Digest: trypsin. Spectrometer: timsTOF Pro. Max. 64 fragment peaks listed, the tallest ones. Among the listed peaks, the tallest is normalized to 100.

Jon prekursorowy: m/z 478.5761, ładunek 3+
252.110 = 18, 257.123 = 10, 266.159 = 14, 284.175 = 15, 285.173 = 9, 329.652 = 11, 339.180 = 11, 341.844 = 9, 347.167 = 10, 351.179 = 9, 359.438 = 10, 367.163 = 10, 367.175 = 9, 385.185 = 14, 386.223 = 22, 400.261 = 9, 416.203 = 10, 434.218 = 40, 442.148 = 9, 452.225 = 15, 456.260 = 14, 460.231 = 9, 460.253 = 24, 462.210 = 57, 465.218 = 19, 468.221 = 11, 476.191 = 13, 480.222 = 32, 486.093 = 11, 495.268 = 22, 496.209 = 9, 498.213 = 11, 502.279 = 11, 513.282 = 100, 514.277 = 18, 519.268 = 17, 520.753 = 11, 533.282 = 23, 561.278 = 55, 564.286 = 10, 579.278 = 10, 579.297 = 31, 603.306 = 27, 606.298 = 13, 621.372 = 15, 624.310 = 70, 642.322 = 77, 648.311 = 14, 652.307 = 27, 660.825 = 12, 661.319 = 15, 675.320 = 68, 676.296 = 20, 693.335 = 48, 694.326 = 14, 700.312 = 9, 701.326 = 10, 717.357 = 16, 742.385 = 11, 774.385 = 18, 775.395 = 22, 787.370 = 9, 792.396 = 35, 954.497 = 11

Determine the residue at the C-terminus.
Lysine, K.

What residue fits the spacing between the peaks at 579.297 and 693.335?
The separation is 114.038, consistent with asparagine (N) at residue mass 114.043.

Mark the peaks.
y2 +HK	284.175
y4 +AT	456.260
y5 +G	513.282
y6 +E	642.322
y9 +VNV	954.497
y11^2 +NH	603.306
b4	480.222
b5 +V	579.297
b6 +N	693.335
b6^2	347.167
b7 +V	792.396
y5-H2O	495.268
y6-H2O	624.310
b4-H2O	462.210
b5-H2O	561.278
b6-H2O	675.320
b6-NH3	676.296
b7-H2O	774.385
b8-H2O^2	452.225
int(NH)	252.110
int(VNH)	351.179
int(GATH)	367.175

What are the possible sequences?
EVNHVNVEGATHK
Estimated confidence: 0.99

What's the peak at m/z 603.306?
Peak m/z 603.306 -> y11^2: the last 11 residues (NHVNVEGATHK), charge 2+.

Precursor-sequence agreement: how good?
The error is +0.4 ppm relative to the theoretical m/z of 478.5759.